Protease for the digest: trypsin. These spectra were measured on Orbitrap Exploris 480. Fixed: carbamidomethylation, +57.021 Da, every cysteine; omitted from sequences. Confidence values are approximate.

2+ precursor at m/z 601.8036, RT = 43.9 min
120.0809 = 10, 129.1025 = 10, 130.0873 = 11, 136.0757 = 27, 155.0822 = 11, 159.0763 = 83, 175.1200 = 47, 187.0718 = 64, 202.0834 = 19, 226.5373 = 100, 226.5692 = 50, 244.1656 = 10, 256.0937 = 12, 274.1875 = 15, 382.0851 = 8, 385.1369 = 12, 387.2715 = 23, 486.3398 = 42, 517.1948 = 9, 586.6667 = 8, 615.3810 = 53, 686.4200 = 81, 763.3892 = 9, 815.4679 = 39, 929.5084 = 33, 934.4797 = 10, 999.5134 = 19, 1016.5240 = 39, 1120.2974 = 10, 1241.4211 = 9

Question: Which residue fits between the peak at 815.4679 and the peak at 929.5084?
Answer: A gap of 114.0405 fits asparagine (N), residue mass 114.0429.

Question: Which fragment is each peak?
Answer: 175.12: y1 | 274.19: y2 | 387.27: y3 | 486.34: y4 | 615.38: y5 | 686.42: y6 | 815.47: y7 | 929.51: y8 | 1016.52: y9 | 187.07: b2 | 517.19: b5 | 999.51: y9-NH3 | 256.09: b3-H2O | 159.08: a2 | 202.08: int. SN

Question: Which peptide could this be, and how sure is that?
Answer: DASNEAEVLVR
Estimated confidence: 99%

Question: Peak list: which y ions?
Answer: y1, y2, y3, y4, y5, y6, y7, y8 and y9.

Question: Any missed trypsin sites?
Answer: There are none.

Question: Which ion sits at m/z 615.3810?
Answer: The peak at m/z 615.3810 is the ion y5, which here means the last 5 residues (EVLVR), charge 1+.